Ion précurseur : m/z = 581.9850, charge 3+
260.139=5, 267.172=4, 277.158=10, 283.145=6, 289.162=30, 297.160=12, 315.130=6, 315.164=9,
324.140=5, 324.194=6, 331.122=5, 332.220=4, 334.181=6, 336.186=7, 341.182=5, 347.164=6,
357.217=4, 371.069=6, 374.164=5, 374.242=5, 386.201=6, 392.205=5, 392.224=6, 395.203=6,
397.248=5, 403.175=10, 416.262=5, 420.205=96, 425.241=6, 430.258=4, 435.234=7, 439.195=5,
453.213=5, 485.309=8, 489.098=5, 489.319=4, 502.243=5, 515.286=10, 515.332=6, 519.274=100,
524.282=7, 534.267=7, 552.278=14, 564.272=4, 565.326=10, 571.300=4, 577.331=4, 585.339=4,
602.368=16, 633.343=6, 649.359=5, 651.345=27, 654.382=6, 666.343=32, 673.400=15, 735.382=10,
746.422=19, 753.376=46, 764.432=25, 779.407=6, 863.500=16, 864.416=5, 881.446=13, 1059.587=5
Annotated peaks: 519.27 y5 | 420.21 y4 | 753.38 y7 | 666.34 y6 | 289.16 y3 | 651.35 b6 | 764.43 b7 | 746.42 b7-H2O | 863.50 b8 | 881.45 y8 | 403.18 y4-NH3 | 633.34 b6-H2O | 864.42 y8-NH3 | 260.14 y5^2+ | 453.21 internal DHSI | 439.20 internal VDHS | 502.24 y5-NH3
Candidate: VLVDHSIVQSFVMGGR [very strong, 99%]
Elemental formula: C77H126N22O22S
Theoretical neutral mass: 1742.9138 Da
Precursor error: +11.1 ppm
Explained intensity: 58%
Cleavages seen: 8 of 15
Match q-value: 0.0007
Stretches of unproven order: V1-S6, G14-R16

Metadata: The sample originates from Hordeum vulgare. Formaldehyde-fixed flow-sorted chromosomes were decrosslinked by heat, DNA digested by nuclease, proteins digested with trypsin in-gel or in-solution, peptides fractionated by SCX or reversed-phase microgradient, then nanoLC-MS/MS on a maXis UHR-Q-TOF, top-5 data-dependent CID. The sample: strain: Morex. Digestion of the proteins employed trypsin. The instrument used was maXis.